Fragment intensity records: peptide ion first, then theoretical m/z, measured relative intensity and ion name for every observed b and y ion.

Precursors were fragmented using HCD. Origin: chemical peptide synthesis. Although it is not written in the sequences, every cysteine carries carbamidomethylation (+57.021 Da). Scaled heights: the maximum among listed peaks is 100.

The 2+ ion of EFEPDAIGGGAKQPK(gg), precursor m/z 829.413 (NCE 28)
261.156/6 <y1>
277.118/14 <b2>
358.208/100 <y2>
406.161/9 <b3>
486.267/6 <y3>
520.796/2 <y10^2>
614.362/7 <y4>
626.836/68 <y12^2>
685.399/3 <y5>
689.278/15 <b6>
691.357/7 <y13^2>
742.421/8 <y6>
764.891/2 <y14^2>
799.442/17 <y7>
802.362/15 <b7>
856.464/89 <y8>
859.383/4 <b8>
969.548/27 <y9>
1040.585/11 <y10>
1155.612/6 <y11>
1172.558/2 <b12>
1252.664/46 <y12>
1300.617/18 <b13>
1381.707/2 <y13>

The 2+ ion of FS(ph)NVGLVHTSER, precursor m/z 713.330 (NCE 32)
175.119/9 <y1>
304.162/3 <y2>
315.074/1 <b2>
364.688/3 <y6^2>
391.194/10 <y3>
421.230/2 <y7^2>
429.117/1 <b3>
449.741/11 <y8^2>
492.241/23 <y4>
499.275/7 <y9^2>
556.296/4 <y10^2>
629.300/69 <y5>
728.369/53 <y6>
841.453/19 <y7>
898.474/100 <y8>
997.543/16 <y9>
1111.585/4 <y10>

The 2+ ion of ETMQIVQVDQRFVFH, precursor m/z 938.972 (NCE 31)
156.077/100 <y1>
231.098/14 <b2>
303.145/64 <y2>
362.138/6 <b3>
402.214/6 <y3>
490.197/47 <b4>
549.282/4 <y4>
603.281/25 <b5>
637.836/7 <y10^2>
664.835/2 <b11^2>
694.378/3 <y11^2>
702.349/10 <b6>
705.383/8 <y5>
758.407/8 <y12^2>
823.927/7 <y13^2>
830.408/3 <b7>
833.442/47 <y6>
874.451/5 <y14^2>
929.476/2 <b8>
948.469/28 <y7>
1047.537/27 <y8>
1175.596/53 <y9>
1274.664/61 <y10>
1328.663/3 <b11>
1387.748/18 <y11>
1475.731/4 <b12>
1515.807/5 <y12>
1574.800/13 <b13>
1721.868/10 <b14>

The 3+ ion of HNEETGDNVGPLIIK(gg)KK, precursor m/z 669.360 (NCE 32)
147.113/7 <y1>
252.109/17 <b2>
275.208/10 <y2>
306.125/2 <b5^2>
315.719/2 <y4^2>
372.261/4 <y5^2>
381.152/7 <b3>
392.149/2 <b7^2>
428.803/1 <y6^2>
449.170/5 <b8^2>
477.329/41 <y7^2>
498.704/9 <b9^2>
505.840/45 <y8^2>
510.194/18 <b4>
517.346/31 <y3>
527.215/5 <b10^2>
555.374/4 <y9^2>
575.742/2 <b11^2>
611.242/14 <b5>
612.395/3 <y10^2>
630.430/45 <y4>
668.263/8 <b6>
698.420/2 <y12^2>
743.514/40 <y5>
748.943/2 <y13^2>
783.290/44 <b7>
856.598/18 <y6>
877.986/4 <y15^2>
897.333/100 <b8>
935.007/6 <y16^2>
953.651/51 <y7>
996.402/19 <b9>
1010.672/73 <y8>
1053.423/32 <b10>
1109.740/5 <y9>
1223.783/2 <y10>
1263.560/4 <b12>
1395.832/2 <y12>

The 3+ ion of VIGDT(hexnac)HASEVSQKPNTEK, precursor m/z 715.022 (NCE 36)
147.113/5 <y1>
213.160/14 <b2>
270.181/2 <b3>
276.155/2 <y2>
377.203/7 <y3>
385.208/1 <b4>
491.246/8 <y4>
515.780/1 <y9^2>
588.299/100 <y5>
659.336/6 <y12^2>
716.394/16 <y6>
727.865/16 <y13^2>
778.384/20 <b13^2>
844.452/4 <y7>
931.484/24 <y8>
1030.553/14 <y9>
1159.595/7 <y10>
1246.627/30 <y11>
1317.664/24 <y12>
1454.723/4 <y13>

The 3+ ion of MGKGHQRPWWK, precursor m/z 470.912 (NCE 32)
147.113/43 <y1>
189.069/4 <b2>
317.164/3 <b3>
333.192/15 <y2>
374.186/1 <b4>
398.206/4 <b7^2>
450.746/3 <y6^2>
519.271/16 <y3>
539.772/13 <b9^2>
547.786/53 <y8^2>
611.833/17 <y9^2>
616.324/8 <y4>
632.811/9 <b10^2>
640.344/100 <y10^2>
772.425/8 <y5>
795.404/4 <b7>
900.484/9 <y6>
1037.543/4 <y7>
1094.564/4 <y8>

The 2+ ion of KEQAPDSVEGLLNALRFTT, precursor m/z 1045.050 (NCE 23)
258.145/5 <b2>
386.203/17 <b3>
457.241/74 <b4>
524.283/21 <y4>
554.293/4 <b5>
637.367/9 <y5>
669.320/65 <b6>
708.404/9 <y6>
816.933/10 <y15^2>
822.447/16 <y7>
852.452/4 <y16^2>
855.421/19 <b8>
861.463/24 <b16^2>
916.481/18 <y17^2>
934.997/14 <b17^2>
981.002/21 <y18^2>
984.463/27 <b9>
985.521/100 <b18^2>
1105.636/25 <y10>
1154.569/7 <b11>
1234.679/11 <y11>
1267.653/5 <b12>
1420.779/7 <y13>

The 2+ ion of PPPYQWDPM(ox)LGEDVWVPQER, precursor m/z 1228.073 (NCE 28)
175.119/11 <y1>
195.113/2 <b2>
304.162/11 <y2>
455.229/4 <b4>
529.273/62 <y4>
583.287/9 <b5>
628.341/9 <y5>
769.367/7 <b6>
814.421/7 <y6>
884.394/100 <b7>
913.489/24 <y7>
1028.516/5 <y8>
1131.020/7 <y18^2>
1179.547/29 <y19^2>
1214.580/7 <y10>
1542.657/4 <b13>
1571.752/25 <y13>

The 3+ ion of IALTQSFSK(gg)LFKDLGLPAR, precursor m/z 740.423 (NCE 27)
175.119/7 <y1>
185.128/37 <b2>
298.213/14 <b3>
343.209/7 <y3>
399.260/10 <b4>
435.264/6 <y8^2>
513.314/11 <y5>
565.340/4 <y10^2>
626.398/11 <y6>
686.409/4 <y11^2>
729.925/9 <y12^2>
741.425/9 <y7>
803.459/22 <y13^2>
846.975/61 <y14^2>
869.520/4 <y8>
911.005/50 <y15^2>
961.528/100 <y16^2>
1018.070/49 <y17^2>
1053.589/21 <y18^2>

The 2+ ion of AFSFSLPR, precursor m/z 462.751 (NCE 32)
175.119/7 <y1>
219.113/25 <b2>
272.172/13 <y2>
306.145/5 <b3>
310.182/7 <y5^2>
385.256/6 <y3>
472.288/36 <y4>
619.356/24 <y5>
706.388/100 <y6>
853.457/1 <y7>